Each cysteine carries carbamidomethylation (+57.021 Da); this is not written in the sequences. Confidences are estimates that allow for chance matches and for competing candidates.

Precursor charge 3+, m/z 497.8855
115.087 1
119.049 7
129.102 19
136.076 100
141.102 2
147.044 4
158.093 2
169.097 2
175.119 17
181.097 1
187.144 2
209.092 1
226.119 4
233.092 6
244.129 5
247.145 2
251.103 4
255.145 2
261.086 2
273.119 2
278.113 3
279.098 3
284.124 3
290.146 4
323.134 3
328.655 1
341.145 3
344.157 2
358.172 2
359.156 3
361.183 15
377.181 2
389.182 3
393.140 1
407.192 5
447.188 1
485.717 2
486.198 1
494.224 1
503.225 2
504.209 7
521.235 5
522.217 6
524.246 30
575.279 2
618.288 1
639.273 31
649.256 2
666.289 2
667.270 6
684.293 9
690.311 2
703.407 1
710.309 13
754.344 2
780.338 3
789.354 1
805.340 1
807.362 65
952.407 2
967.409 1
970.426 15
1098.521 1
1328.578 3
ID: YNDKYPADYADR picked at isotope +1
Assignment confidence: high
Modifications: none | Elemental formula: C66H91N17O23 | Explained intensity: 81% | From protein: Uncharacterized protein (NVIE_016740, A0A060HS03) | Protein's organism: Nitrososphaera viennensis | Observed mass: 1490.635 Da (M+1 peak) | Order not fixed by the main ion series: Y1-N2
Annotation: Y immonium = 136.076; int PA-CO = 141.102; y1-NH3+ = 158.093; int PA = 169.097; y1+ = 175.119; y3++ = 181.097; int DK = 244.129; int DY-CO = 251.103; b2-NH3+ = 261.086; y2-NH3+ = 273.119; b2+ = 278.113; int DY = 279.098; int PAD = 284.124; y2+ = 290.146; y3-NH3+ = 344.157; int NDK = 358.172; y3+ = 361.183; b3+ = 393.140; int DKY = 407.192; int YPAD = 447.188; y8++ = 485.717; b4-H2O+ = 503.225; b4-NH3+ = 504.209; b4+ = 521.235; y4+ = 524.246; y5+ = 639.273; b5-H2O+ = 666.289; b5-NH3+ = 667.270; b5+ = 684.293; y6+ = 710.309; y7-H2O+ = 789.354; y7+ = 807.362; y8-H2O+ = 952.407; b8+ = 967.409; y8+ = 970.426; y9+ = 1098.521

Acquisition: Source organism: Nitrososphaera viennensis EN76. Sample details: strain: EN76; material: membrane fraction; medium: freshwater medium with ammonium chloride and pyruvate; setting: continuous bioreactor culture; extract: n-dodecyl-beta-D-maltoside solubilised membrane proteins, gel bands. The proteins were cleaved with trypsin. The measurements were made on Q Exactive HF. Multiply charged fragments may be listed at their singly charged m/z, since the data were charge-deconvoluted.